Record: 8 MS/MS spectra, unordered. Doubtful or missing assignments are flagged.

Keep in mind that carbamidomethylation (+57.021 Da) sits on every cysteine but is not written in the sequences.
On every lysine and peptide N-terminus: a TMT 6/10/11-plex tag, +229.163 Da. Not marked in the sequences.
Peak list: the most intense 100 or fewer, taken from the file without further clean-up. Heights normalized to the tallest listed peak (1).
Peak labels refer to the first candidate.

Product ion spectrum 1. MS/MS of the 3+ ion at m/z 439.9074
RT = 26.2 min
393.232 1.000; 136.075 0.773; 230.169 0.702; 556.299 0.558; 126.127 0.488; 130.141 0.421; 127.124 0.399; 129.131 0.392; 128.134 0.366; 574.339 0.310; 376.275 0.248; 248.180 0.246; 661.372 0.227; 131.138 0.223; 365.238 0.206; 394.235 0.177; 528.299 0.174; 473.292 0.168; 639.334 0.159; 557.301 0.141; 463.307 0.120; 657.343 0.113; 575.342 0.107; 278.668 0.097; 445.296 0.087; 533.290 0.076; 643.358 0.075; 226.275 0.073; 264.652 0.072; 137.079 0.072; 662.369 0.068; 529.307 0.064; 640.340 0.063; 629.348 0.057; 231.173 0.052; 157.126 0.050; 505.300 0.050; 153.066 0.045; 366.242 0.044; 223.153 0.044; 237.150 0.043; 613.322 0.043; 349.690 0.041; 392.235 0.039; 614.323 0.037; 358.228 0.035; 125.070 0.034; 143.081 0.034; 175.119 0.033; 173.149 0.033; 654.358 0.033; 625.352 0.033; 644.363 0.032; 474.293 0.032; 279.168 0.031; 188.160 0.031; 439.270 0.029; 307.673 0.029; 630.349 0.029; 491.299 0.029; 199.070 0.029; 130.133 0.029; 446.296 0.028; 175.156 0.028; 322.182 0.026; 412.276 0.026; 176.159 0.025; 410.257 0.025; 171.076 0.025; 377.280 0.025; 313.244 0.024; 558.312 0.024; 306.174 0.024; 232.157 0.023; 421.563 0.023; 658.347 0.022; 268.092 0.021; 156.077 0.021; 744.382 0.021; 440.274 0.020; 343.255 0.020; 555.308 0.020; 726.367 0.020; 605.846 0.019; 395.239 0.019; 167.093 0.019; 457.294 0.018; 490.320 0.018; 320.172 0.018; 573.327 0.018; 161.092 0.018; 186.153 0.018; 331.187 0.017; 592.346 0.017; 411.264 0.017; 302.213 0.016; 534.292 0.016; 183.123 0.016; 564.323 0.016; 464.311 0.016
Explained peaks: y_1 +K 376.275; y_2 +S 463.307; y_2++ 232.157; y_3 +E 592.346; y_4 +S[Dehydrated] 661.372; y_4++ 331.187; b_1 +Y 393.232; b_2 +Y 556.299; b_3 +T 657.343; b_4 +S[Dehydrated] 726.367; y_2-H2O 445.296; y_2-H2O++ 223.153; y_3-H2O 574.339; y_4-H2O 643.358; y_4-H2O++ 322.182; b_3-H2O 639.334; a_1 365.238; a_2 528.299; a_3 629.348; internal TS[Dehydrated]-CO 143.081; internal TS[Dehydrated]-H2O 153.066; internal TS[Dehydrated] 171.076; internal S[Dehydrated]E 199.070; Imm-Y 136.075; tag ion 230.169; reporter ion 126.127; reporter ion 127.124; reporter ion 128.134; reporter ion 129.131; reporter ion 130.133; reporter ion 130.141; reporter ion 131.138; Imm-Y 13C 137.079; tag ion 13C 231.173; a_1 13C 366.242; y_1 13C 377.280; b_1 13C 394.235; b_1 13C2 395.239; y_2-H2O 13C 446.296; y_2 13C 464.311; b_2 13C 557.301; y_3-H2O 13C 575.342; a_3 13C 630.349; b_3-H2O 13C 640.340; y_4-H2O 13C 644.363; b_3 13C 658.347; y_4 13C 662.369
First choice: YYTS[Dehydrated]ESK
ID confidence: fair, 65%
Competing matches: YYTSE[Dehydrated]SK - speculative, 20%
These differ only in where the modification sits.

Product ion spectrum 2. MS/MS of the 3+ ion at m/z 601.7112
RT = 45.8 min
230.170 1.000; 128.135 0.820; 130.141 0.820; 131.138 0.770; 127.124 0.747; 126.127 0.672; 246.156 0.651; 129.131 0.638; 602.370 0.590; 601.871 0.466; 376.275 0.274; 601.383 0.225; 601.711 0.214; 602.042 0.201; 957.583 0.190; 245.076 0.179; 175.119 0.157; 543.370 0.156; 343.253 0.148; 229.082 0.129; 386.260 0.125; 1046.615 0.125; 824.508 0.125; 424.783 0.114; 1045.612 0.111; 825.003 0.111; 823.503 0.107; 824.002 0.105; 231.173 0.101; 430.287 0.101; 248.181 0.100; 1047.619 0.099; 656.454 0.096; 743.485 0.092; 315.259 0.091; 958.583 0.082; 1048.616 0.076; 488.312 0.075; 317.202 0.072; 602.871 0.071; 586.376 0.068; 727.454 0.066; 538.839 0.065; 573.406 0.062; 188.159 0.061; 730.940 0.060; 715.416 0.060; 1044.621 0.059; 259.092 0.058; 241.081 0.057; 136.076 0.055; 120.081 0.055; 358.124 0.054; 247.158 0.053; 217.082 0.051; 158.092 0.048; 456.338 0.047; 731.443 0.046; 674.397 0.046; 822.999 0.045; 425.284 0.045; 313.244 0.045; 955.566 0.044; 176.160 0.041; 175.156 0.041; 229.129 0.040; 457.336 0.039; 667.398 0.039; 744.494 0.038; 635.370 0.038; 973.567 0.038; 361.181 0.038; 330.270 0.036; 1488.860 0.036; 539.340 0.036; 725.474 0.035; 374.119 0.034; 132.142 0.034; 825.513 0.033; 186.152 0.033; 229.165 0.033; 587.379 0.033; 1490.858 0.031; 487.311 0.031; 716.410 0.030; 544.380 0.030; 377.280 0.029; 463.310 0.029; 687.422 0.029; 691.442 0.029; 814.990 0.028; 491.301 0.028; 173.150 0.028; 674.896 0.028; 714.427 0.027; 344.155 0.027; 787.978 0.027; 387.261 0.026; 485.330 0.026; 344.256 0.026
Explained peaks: y_1 +K 376.275; y_2 +D 491.301; y_2++ 246.156; y_3++ +K 424.783; y_5++ +IN[Deamidated] 538.839; y_8++ +GVD 674.397; y_9++ +I 730.940; b_1 +I 343.253; b_2 +I 456.338; b_5 +GVD 727.454; b_7 +IN[Deamidated] 955.566; b_9++ +KD 714.427; a_1 315.259; precursor+++ 601.711; internal IN[Deamidated]K 586.376; tag ion 230.170; reporter ion 126.127; reporter ion 127.124; reporter ion 128.135; reporter ion 129.131; reporter ion 130.141; reporter ion 131.138; reporter ion 13C 132.142; tag ion 13C 231.173; b_1 13C 344.256; y_1 13C 377.280; y_3++ 13C 425.284; y_5++ 13C 539.340; internal IN[Deamidated]K 13C 587.379; precursor+++ 13C 602.042; y_8++ 13C 674.896; y_9++ 13C 731.443
First choice: IIGVDIN[Deamidated]KDK
ID confidence: firm, 98%
PTMs: deamidation on N7
Theoretical neutral mass: 1802.1122 Da
Mass error: -0.2 ppm
Cleavages seen: 6 of 9
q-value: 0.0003

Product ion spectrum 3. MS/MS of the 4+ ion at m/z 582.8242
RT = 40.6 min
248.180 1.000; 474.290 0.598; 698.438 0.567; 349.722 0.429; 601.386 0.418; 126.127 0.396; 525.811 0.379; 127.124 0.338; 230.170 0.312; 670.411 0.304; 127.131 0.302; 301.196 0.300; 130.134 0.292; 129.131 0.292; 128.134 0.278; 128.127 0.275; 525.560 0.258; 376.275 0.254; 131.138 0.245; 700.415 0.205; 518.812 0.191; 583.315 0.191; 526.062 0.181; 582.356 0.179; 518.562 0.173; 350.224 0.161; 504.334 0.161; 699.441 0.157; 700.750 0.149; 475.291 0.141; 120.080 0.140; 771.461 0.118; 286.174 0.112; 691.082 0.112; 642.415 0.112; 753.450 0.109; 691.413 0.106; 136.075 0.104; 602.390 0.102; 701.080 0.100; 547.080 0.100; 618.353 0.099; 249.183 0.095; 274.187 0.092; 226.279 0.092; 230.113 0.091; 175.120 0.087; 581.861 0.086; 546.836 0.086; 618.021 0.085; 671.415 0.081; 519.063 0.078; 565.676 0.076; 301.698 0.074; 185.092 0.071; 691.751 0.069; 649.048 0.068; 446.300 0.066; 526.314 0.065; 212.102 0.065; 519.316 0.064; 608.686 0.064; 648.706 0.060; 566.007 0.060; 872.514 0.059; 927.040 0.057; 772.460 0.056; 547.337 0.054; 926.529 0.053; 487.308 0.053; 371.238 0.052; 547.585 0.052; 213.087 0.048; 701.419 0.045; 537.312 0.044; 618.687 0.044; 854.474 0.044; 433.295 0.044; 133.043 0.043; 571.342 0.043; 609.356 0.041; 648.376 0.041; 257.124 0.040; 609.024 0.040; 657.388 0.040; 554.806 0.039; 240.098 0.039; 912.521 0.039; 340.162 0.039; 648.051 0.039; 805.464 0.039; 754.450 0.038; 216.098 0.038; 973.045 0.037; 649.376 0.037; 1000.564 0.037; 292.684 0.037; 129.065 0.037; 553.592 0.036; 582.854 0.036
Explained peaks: y_1 +K 376.275; y_2 +Q 504.334; y_3 +P 601.386; y_3++ 301.196; y_4 +P 698.438; y_4++ 349.722; b_2 +PF 474.290; b_3 +P 571.342; b_4 +V 670.411; b_5 +T 771.461; b_7 +TQ 1000.564; y_2-NH3 487.308; y_3-NH3++ 292.684; b_5-H2O 753.450; a_2 446.300; a_4 642.415; Imm-F 120.080; tag ion 230.170; reporter ion 126.127; reporter ion 127.124; reporter ion 127.131; reporter ion 128.127; reporter ion 128.134; reporter ion 129.131; reporter ion 130.134; reporter ion 131.138; y_3++ 13C 301.698; y_4++ 13C 350.224; b_2 13C 475.291; y_3 13C 602.390; b_4 13C 671.415; y_4 13C 699.441; b_5-H2O 13C 754.450; b_5 13C 772.460
First choice: PFPVTTQGSQQTQPPQK picked at isotope +1
ID confidence: firm, 99%
PTMs: only the fixed ones
Theoretical neutral mass: 2326.2687 Da
Cleavages seen: 9 of 16
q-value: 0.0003

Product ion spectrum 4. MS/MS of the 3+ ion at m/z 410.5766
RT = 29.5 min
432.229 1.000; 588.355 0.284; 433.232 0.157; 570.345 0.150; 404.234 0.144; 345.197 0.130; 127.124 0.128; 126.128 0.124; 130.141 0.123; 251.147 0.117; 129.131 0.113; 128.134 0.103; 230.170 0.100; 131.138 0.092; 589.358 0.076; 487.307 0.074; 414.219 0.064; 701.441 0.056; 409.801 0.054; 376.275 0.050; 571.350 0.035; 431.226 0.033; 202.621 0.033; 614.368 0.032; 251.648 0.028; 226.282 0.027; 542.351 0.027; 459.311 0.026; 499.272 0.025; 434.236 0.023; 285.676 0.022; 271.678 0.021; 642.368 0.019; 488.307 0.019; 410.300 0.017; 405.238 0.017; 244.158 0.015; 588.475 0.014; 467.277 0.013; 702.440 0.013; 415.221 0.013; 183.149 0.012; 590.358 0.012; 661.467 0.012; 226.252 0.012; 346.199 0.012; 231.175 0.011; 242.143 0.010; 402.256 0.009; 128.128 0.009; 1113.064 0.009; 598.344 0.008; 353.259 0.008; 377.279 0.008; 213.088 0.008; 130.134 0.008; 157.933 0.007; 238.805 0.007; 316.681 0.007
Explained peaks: y_1 +K 376.275; y_2 +T[Dehydrated] 459.311; y_3 +E 588.355; y_4 +L 701.441; b_1 +D 345.197; b_2 +S 432.229; b_4 +PL 642.368; y_3-H2O 570.345; y_3-H2O++ 285.676; b_2-H2O 414.219; a_2 404.234; a_4 614.368; internal ET[Dehydrated] 213.088; tag ion 230.170; reporter ion 126.128; reporter ion 127.124; reporter ion 128.128; reporter ion 128.134; reporter ion 129.131; reporter ion 130.134; reporter ion 130.141; reporter ion 131.138; tag ion 13C 231.175; b_1 13C 346.199; y_1 13C 377.279; a_2 13C 405.238; b_2-H2O 13C 415.221; b_2 13C 433.232; b_2 13C2 434.236; y_3-H2O 13C 571.350; y_3 13C 589.358; y_3 13C2 590.358; y_4 13C 702.440
First choice: DSPLET[Dehydrated]K
ID confidence: fair, 80%
Competing matches: DSPLE[Dehydrated]TK - speculative, 10%
These differ only in where the modification sits.

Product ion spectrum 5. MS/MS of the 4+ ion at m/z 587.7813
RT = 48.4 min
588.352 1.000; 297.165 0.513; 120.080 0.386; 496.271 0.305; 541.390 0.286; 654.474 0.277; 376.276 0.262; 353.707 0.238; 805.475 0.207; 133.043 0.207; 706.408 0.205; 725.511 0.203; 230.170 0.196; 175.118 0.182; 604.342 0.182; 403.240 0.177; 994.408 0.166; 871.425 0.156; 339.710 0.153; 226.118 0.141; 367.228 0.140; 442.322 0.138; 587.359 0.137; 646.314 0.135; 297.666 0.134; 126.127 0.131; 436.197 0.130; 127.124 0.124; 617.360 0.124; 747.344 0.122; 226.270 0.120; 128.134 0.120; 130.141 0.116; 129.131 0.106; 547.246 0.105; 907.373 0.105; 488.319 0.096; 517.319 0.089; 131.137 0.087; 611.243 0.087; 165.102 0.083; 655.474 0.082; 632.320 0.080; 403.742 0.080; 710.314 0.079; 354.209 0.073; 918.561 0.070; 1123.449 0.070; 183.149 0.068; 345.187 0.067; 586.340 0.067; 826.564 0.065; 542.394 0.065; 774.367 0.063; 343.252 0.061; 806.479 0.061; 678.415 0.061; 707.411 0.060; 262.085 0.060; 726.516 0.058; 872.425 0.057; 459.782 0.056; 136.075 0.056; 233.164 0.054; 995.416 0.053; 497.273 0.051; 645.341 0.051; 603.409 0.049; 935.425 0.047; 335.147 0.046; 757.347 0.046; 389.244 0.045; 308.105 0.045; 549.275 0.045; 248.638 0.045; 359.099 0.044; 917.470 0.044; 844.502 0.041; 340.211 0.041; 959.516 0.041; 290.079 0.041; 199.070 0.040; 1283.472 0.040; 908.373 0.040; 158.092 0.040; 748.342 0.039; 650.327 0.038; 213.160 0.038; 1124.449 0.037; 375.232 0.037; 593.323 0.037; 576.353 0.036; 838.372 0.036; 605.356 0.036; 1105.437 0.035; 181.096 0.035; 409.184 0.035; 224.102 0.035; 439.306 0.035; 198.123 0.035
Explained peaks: y_1 +R 175.118; y_2 +C 335.147; y_3 +T 436.197; y_4 +L 549.275; y_5 +T[Dehydrated] 632.320; y_6 +D 747.344; y_7 +C 907.373; y_8 +S 994.408; y_9 +E 1123.449; y_10 +C 1283.472; b_1 +H 367.228; b_2 +E 496.271; b_2++ 248.638; b_3 +P 593.323; b_3++ 297.165; b_4 +L 706.408; b_4++ 353.707; b_5 +V 805.475; b_5++ 403.240; b_6 +L 918.561; b_6++ 459.782; y_1-NH3 158.092; y_9-H2O 1105.437; a_4 678.415; internal DT[Dehydrated] 199.070; internal LV 213.160; internal TC 262.085; internal CE 290.079; internal FC 308.105; internal CDT[Dehydrated] 359.099; Imm-F 120.080; Imm-C(cam) 133.043; tag ion 230.170; reporter ion 126.127; reporter ion 127.124; reporter ion 128.134; reporter ion 129.131; reporter ion 130.141; reporter ion 131.137; b_3++ 13C 297.666; b_4++ 13C 354.209; b_5++ 13C 403.742; b_2 13C 497.273; b_4 13C 707.411; y_6 13C 748.342; b_5 13C 806.479; y_7 13C 908.373; y_8 13C 995.416; y_9 13C 1124.449
First choice: HEPLVLFCESCDT[Dehydrated]LTCR
ID confidence: fair, 70%
Competing matches: HEPLVLFCESCD[Dehydrated]TLTCR - speculative, 15%
These differ only in where the modification sits.

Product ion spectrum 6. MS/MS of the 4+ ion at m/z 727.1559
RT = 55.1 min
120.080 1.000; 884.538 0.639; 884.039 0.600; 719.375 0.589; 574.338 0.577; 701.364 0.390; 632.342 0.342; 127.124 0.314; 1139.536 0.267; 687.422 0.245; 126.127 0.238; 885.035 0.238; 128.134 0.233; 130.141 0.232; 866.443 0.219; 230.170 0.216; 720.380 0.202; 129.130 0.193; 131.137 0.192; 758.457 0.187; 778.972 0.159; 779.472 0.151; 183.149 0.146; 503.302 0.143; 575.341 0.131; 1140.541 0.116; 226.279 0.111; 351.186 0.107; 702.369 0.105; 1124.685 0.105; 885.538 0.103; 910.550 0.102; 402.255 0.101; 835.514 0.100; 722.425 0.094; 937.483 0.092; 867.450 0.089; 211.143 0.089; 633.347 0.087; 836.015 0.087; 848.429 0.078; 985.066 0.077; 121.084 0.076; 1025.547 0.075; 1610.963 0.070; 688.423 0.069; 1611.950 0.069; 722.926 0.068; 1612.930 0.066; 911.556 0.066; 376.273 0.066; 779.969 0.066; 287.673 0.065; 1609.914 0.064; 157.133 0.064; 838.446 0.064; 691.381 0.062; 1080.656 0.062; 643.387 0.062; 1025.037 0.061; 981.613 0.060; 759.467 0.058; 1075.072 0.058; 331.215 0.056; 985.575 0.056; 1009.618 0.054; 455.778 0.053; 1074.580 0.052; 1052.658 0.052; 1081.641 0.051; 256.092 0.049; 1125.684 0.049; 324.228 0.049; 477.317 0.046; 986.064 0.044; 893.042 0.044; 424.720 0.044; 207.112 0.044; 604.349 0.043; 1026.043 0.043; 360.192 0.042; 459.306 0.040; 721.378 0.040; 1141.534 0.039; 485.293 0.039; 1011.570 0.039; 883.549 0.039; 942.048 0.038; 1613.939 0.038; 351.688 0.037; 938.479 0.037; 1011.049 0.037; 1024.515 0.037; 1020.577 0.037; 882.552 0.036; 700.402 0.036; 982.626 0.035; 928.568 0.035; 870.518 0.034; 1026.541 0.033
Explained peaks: y_1 +K 376.273; y_2 +T 477.317; y_3 +D[Dehydrated] 574.338; y_3++ 287.673; y_4 +L 687.422; y_5 +A 758.457; y_7 +AV 928.568; y_9 +PV 1124.685; y_11++ +YR 722.425; y_12++ +L 778.972; y_13++ +I 835.514; y_14++ +P 884.039; y_16++ +SD 985.066; y_17++ +A 1020.577; b_1 +T 331.215; b_2 +A 402.255; b_3 +T 503.302; b_4 +E 632.342; b_5 +S 719.375; b_6 +F 866.443; b_7 +A 937.483; b_8 +S 1024.515; b_9 +D 1139.536; b_17++ 1025.037; b_18++ +V 1074.580; y_2-H2O 459.306; y_7-H2O 910.550; y_7-H2O++ 455.778; y_8-H2O 1009.618; y_17-H2O++ 1011.570; b_3-H2O 485.293; b_5-H2O 701.364; b_6-H2O 848.429; a_4 604.349; a_5 691.381; a_6 838.446; internal PI-CO 183.149; internal PI 211.143; internal PIL 324.228; internal PILYR 643.387; Imm-F 120.080; tag ion 230.170; reporter ion 126.127; reporter ion 127.124; reporter ion 128.134; reporter ion 129.130; reporter ion 130.141; reporter ion 131.137; Imm-F 13C 121.084; y_3 13C 575.341; b_4 13C 633.347; y_4 13C 688.423; b_5-H2O 13C 702.369; b_5 13C 720.380; b_5 13C2 721.378; y_11++ 13C 722.926; y_5 13C 759.467; y_12++ 13C 779.472; y_12++ 13C2 779.969; y_13++ 13C 836.015; b_6 13C 867.450; y_14++ 13C 884.538; y_14++ 13C2 885.035; y_14++ 13C3 885.538; y_7-H2O 13C 911.556; b_7 13C 938.479; y_16++ 13C 985.575; b_17++ 13C 1025.547; b_17++ 13C2 1026.043; b_17++ 13C3 1026.541; y_9 13C 1125.684; b_9 13C 1140.541
First choice: TATESFASDPILYRPVAVALD[Dehydrated]TK
ID confidence: tentative, 50%
Competing matches: TATESFASDPILYRPVAVALDT[Dehydrated]K - tentative, 40%
These differ only in where the modification sits.

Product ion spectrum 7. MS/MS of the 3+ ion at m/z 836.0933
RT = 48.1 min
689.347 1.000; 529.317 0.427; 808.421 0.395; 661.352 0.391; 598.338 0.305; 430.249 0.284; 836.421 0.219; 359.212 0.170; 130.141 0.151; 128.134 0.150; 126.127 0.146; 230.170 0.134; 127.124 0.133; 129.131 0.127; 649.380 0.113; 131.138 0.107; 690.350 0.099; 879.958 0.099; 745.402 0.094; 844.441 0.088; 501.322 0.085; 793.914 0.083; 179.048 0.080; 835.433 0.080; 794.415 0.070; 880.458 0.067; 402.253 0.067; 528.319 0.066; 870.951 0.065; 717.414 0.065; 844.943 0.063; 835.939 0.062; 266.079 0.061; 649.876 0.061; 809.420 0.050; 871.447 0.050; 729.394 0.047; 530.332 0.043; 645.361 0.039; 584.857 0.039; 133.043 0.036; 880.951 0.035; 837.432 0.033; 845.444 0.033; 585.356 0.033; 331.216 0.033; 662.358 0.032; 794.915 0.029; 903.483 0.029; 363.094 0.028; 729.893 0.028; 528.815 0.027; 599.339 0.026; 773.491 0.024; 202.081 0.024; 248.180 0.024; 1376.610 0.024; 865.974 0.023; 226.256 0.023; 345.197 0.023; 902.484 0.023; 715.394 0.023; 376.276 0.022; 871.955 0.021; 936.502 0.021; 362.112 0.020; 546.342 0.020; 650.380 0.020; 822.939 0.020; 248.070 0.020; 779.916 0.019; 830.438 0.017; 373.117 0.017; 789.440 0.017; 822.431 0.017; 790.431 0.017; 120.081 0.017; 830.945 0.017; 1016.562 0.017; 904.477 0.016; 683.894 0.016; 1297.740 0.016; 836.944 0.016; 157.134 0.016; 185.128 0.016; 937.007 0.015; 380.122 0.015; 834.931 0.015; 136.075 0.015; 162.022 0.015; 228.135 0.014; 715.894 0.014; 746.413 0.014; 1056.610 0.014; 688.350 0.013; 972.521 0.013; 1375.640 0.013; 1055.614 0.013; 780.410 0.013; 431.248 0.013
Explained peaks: y_1 +C 179.048; y_2 +S 266.079; y_3 +N 380.122; b_1 +D 345.197; b_3 +KA 773.491; b_6 +PGQ 1055.614; b_6++ 528.319; b_7++ +L 584.857; b_8 +E 1297.740; b_8++ 649.380; b_9++ +C 729.394; b_10++ +E 793.914; b_11++ +T 844.441; b_12++ +A 879.958; b_13++ +I 936.502; y_2-H2O 248.070; y_3-H2O 362.112; y_3-NH3 363.094; b_12-H2O++ 870.951; Imm-C(cam) 133.043; tag ion 230.170; reporter ion 126.127; reporter ion 127.124; reporter ion 128.134; reporter ion 129.131; reporter ion 130.141; reporter ion 131.138; b_7++ 13C 585.356; b_8++ 13C 649.876; b_8++ 13C2 650.380; b_9++ 13C 729.893; b_10++ 13C 794.415; b_10++ 13C2 794.915; b_11++ 13C 844.943; b_11++ 13C2 845.444; b_12-H2O++ 13C 871.447; b_12-H2O++ 13C2 871.955; b_12++ 13C 880.458; b_12++ 13C2 880.951; b_13++ 13C 937.007; b_6 13C 1056.610
First choice: DKAPGQLECETAIAALNSC
ID confidence: firm, 99%
PTMs: only the fixed ones
Theoretical neutral mass: 2505.2609 Da
Mass error: -1.1 ppm
Cleavages seen: 13 of 18
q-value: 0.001

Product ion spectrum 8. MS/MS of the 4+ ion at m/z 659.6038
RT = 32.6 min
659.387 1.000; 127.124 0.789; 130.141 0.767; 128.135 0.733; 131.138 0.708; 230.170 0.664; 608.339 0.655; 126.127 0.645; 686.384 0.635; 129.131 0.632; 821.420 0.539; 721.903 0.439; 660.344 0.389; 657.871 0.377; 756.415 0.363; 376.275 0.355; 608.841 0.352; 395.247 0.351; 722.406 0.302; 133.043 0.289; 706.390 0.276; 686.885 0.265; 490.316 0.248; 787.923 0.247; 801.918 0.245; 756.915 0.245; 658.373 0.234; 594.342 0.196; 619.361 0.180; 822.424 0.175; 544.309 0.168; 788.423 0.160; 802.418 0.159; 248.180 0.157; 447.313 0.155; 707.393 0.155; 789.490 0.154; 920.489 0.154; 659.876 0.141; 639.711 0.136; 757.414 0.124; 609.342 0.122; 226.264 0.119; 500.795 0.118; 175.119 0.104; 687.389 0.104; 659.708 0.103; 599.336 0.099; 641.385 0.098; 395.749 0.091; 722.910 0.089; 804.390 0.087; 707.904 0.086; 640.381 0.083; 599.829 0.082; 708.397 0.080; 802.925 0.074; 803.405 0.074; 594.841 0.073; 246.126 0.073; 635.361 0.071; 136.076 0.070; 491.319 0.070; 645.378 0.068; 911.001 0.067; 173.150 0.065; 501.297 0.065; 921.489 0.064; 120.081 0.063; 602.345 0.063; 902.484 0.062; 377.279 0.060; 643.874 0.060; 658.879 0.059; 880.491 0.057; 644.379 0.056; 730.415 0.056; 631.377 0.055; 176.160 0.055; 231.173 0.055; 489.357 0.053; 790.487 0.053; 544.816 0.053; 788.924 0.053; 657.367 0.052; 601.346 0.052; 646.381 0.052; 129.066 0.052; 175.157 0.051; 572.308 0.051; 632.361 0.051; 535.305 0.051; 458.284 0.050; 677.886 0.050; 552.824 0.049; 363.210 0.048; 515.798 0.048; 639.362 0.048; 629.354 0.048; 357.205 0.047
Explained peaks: y_1 +K 376.275; y_2 +N 490.316; y_3 +E 619.361; y_4 +S 706.390; y_5 +N[Deamidated] 821.420; y_6 +V 920.489; b_3 +SKD 789.490; b_3++ 395.247; b_5++ +PN 500.795; b_6++ +S 544.309; b_7++ +Q 608.339; b_8++ +V 657.871; b_9++ +G 686.384; b_10++ +A 721.903; b_11++ +C 801.918; y_3-H2O 601.346; y_5-H2O 803.405; y_5-NH3 804.390; y_6-H2O 902.484; b_6-H2O++ 535.305; b_7-H2O++ 599.336; b_7-NH3++ 599.829; internal GA 129.066; Imm-C(cam) 133.043; tag ion 230.170; reporter ion 126.127; reporter ion 127.124; reporter ion 128.135; reporter ion 129.131; reporter ion 130.141; reporter ion 131.138; tag ion 13C 231.173; y_1 13C 377.279; b_3++ 13C 395.749; y_2 13C 491.319; b_5++ 13C 501.297; b_6++ 13C 544.816; b_7++ 13C 608.841; b_7++ 13C2 609.342; b_8++ 13C 658.373; b_8++ 13C2 658.879; b_9++ 13C 686.885; b_9++ 13C2 687.389; y_4 13C 707.393; y_4 13C2 708.397; b_10++ 13C 722.406; b_10++ 13C2 722.910; b_3 13C 790.487; b_11++ 13C 802.418; b_11++ 13C2 802.925; y_5 13C 822.424; y_6 13C 921.489
First choice: SKDPNSQVGACIVN[Deamidated]SENK
ID confidence: firm, 99%
PTMs: deamidation on N14
Theoretical neutral mass: 2634.3892 Da
Mass error: -1.2 ppm
Cleavages seen: 14 of 17
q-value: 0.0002

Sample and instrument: The sample was taken from Homo sapiens. Sample details: strain: SaOS-2; material: osteosarcoma cells; tmt mix: MST4 overexpression and empty vector control, three replicates each. Protein digestion was performed with trypsin. MS/MS on Orbitrap Fusion, fragmentation by HCD.